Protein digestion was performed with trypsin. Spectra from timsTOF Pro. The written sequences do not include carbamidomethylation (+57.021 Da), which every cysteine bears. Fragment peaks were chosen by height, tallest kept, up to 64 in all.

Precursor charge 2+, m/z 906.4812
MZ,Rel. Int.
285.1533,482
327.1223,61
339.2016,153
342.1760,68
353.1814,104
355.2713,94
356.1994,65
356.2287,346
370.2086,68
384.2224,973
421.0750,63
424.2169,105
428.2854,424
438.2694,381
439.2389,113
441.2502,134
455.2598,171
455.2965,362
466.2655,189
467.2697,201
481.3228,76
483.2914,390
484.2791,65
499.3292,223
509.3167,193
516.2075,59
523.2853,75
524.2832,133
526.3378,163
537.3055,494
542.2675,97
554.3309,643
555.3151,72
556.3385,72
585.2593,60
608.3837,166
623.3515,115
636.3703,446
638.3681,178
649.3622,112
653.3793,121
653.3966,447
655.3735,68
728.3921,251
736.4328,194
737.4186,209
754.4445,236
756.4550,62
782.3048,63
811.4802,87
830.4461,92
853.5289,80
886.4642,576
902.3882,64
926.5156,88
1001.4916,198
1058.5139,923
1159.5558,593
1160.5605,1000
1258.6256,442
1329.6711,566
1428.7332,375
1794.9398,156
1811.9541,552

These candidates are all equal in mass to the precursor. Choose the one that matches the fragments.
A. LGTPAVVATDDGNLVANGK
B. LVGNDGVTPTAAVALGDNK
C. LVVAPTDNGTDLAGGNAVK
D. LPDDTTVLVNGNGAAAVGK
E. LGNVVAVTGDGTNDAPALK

E, which is LGNVVAVTGDGTNDAPALK. Count the b and y ions that match: 0 for A, 2 for B, 0 for C, 0 for D and 17 for E.

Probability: 99%
Annotated peaks:
* 384.2224 = b4
* 1058.5139 = y11
* 554.3309 = b6
* 1159.5558 = y12
* 886.4642 = y9
* 1329.6711 = y14
* 1811.9541 = p
* 537.3055 = b6-NH3
* 285.1533 = b3
* 653.3966 = b7
* 636.3703 = b7-NH3
* 1258.6256 = y13
* 428.2854 = y4
* 483.2914 = b5
* 1428.7332 = y15
* 455.2965 = a5
* 356.2287 = a4
* 728.3921 = y7
* 754.4445 = b8
* 499.3292 = y5
* 737.4186 = b8-NH3
* 1001.4916 = y10
* 736.4328 = b8-H2O
* 466.2655 = b5-NH3
* 526.3378 = a6
* 811.4802 = b9
* 370.2086 = internal GNVV